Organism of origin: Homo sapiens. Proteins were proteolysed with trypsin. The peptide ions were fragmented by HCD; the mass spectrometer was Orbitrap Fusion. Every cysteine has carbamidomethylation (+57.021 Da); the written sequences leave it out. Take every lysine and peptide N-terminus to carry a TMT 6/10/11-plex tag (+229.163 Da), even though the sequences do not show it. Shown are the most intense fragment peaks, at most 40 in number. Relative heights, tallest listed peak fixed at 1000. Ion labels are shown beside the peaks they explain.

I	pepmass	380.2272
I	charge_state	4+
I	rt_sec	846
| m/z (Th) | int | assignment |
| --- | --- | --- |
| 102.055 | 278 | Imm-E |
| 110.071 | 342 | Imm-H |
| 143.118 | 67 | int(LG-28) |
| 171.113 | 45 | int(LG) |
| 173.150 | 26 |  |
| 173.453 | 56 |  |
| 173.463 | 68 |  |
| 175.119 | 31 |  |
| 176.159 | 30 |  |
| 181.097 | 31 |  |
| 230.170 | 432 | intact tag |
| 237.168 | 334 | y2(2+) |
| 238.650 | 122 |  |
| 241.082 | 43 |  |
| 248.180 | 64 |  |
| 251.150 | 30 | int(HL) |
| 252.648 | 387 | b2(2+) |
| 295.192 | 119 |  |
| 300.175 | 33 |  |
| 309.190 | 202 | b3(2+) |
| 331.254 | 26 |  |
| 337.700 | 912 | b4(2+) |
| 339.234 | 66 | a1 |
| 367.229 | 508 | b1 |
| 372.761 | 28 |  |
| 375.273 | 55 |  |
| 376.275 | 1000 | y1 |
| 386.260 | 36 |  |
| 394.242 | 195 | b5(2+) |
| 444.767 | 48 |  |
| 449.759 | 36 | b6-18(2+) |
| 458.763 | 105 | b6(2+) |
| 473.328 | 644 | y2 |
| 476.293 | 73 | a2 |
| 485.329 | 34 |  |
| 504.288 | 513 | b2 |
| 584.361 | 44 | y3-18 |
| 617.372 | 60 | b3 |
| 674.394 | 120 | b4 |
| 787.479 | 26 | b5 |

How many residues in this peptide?
Length: 9 residues.

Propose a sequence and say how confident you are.
- HHLGLEEPK - secure

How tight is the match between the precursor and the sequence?
m/z (calc) = 380.2265; error = +1.9 ppm.

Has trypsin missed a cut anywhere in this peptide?
Zero missed sites.

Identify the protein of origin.
Insulin-like growth factor-binding protein 2 (IGFBP2, P18065), residues 208 to 216.

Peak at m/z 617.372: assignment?
The ion b3 accounts for m/z 617.372: the first 3 residues (HHL), charge 1+.